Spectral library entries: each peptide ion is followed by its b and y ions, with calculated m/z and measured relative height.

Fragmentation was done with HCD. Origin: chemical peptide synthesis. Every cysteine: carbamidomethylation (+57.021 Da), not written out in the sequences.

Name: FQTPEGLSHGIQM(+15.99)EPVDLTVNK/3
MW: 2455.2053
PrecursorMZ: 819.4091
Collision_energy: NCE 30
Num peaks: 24
147.113 93 y1
261.156 300 y2
276.134 999 b2
360.224 91 y3
377.182 308 b3
443.256 55 y8^2+
461.272 143 y4
574.356 192 y5
584.293 37 b11^2+
603.277 49 b5
645.324 52 y11^2+
648.323 326 b12^2+
689.383 113 y6
773.383 48 b7
798.906 57 y14^2+
842.422 81 y15^2+
885.504 255 y8
927.475 86 y17^2+
991.996 60 y18^2+
1014.547 84 y9
1040.523 597 y19^2+
1091.046 280 y20^2+
1295.638 188 b12
1459.746 49 y13

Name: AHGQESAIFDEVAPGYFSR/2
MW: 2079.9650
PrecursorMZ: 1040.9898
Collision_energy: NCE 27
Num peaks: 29
175.119 51 y1
209.103 836 b2
266.125 228 b3
394.183 135 b4
409.219 96 y3
523.226 283 b5
610.258 158 b6
629.304 78 y5
681.295 235 b7
726.357 999 y6
794.379 482 b8
797.394 568 y7
896.462 162 y8
941.448 132 b9
1005.471 190 y18^2+
1025.505 238 y9
1056.474 138 b10
1140.532 279 y10
1185.517 117 b11
1284.585 216 b12
1287.600 755 y11
1355.623 422 b13
1400.684 318 y12
1452.675 48 b14
1471.722 184 y13
1558.754 288 y14
1687.796 123 y15
1815.855 63 y16
1872.876 458 y17

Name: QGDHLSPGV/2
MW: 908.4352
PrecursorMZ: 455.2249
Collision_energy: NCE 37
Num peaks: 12
118.086 339 y1
175.108 108 y2
186.087 14 b2
272.160 999 y3
276.132 22 b5^2+
301.114 25 b3
319.648 16 b6^2+
359.193 59 y4
438.173 131 b4
551.257 127 b5
638.289 153 b6
792.363 43 b8

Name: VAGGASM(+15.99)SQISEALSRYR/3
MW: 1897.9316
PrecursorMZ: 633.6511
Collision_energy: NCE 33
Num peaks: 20
171.113 298 b2
175.119 77 y1
228.134 44 b3
285.156 39 b4
338.182 29 y2
383.222 40 y6^2+
447.743 12 y7^2+
491.259 60 y8^2+
547.801 112 y9^2+
611.831 108 y10^2+
655.347 552 y11^2+
728.864 185 y12^2+
765.437 37 y6
772.380 424 y13^2+
807.899 108 y14^2+
836.410 159 y15^2+
864.920 999 y16^2+
894.479 11 y7
900.439 468 y17^2+
981.511 31 y8

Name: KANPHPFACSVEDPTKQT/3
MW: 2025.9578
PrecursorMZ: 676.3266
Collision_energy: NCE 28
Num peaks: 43
120.066 159 y1
200.139 54 b2
248.124 406 y2
274.651 47 b5^2+
287.663 80 y5^2+
314.182 122 b3
323.177 52 b6^2+
345.177 16 y6^2+
376.219 286 y3
396.711 296 b7^2+
409.698 13 y7^2+
411.235 27 b4
432.230 385 b8^2+
477.267 44 y4
512.245 308 b9^2+
548.294 999 b5
555.761 384 b10^2+
574.320 928 y5
605.295 315 b11^2+
645.347 24 b6
669.817 324 b12^2+
689.346 259 y6
727.330 865 b13^2+
740.343 239 y13^2+
775.856 59 b14^2+
792.415 92 b7
808.872 57 y14^2+
818.389 330 y7
826.380 267 b15^2+
857.399 41 y15^2+
863.452 146 b8
890.428 327 b16^2+
914.420 24 y16^2+
917.457 103 y8
949.939 86 y17^2+
954.457 68 b17^2+
1004.490 111 y9
1023.483 59 b9
1110.515 52 b10
1164.520 73 y10
1209.583 40 b11
1235.557 69 y11
1338.626 24 b12

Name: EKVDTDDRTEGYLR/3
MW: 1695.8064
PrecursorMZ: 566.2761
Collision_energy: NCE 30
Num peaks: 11
175.119 88 y1
258.145 78 b2
357.213 80 b3
447.743 100 y7^2+
505.257 383 y8^2+
508.288 35 y4
562.770 62 y9^2+
613.294 236 y10^2+
670.807 631 y11^2+
688.315 31 b6
720.342 999 y12^2+